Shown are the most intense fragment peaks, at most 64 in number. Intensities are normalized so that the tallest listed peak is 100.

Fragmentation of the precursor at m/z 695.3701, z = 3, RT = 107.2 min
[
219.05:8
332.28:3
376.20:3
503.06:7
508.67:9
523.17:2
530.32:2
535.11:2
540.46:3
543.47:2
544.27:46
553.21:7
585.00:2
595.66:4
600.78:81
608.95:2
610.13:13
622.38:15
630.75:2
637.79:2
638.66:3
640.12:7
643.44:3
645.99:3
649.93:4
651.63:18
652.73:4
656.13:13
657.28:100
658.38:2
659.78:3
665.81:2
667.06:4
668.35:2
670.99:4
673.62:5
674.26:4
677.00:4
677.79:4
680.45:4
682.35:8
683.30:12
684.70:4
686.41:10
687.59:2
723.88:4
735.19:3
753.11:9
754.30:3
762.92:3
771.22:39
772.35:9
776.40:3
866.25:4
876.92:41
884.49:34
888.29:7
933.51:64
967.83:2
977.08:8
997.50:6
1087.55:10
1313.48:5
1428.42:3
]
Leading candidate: (+229.16)-NTPETDEALIDPNILSL (prob. 99%)
Modifications: a TMT 6/10/11-plex tag on the N-terminus
Theoretical neutral mass: 2083.0888 Da
Error: -0.1 ppm
Explained intensity: 66%
Cleavages seen: 8 of 16
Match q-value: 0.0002
Source protein: Kinesin-like protein KIF1A (Kif1a, P33173)
Position in protein: 1201-1217
Peptide ends: one end was not made by the enzyme
Fragment ions:
- 219.05: y2
- 332.28: y3
- 508.67: b7++
- 544.27: b8++
- 600.78: b9++
- 656.13: y6
- 657.28: b10++
- 771.22: y7
- 876.92: b14++
- 884.49: y8
- 933.51: b15++
- 977.08: b16++
- 997.50: y9
- 1087.55: b8
- 1313.48: b10

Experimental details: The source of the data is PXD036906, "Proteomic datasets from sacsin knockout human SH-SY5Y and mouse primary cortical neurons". The sample was sourced from Mus musculus. The protein sample was treated with trypsin for digestion. Fragment ions were generated by CID. Low-resolution MS/MS; allow 0.5 m/z on fragment masses.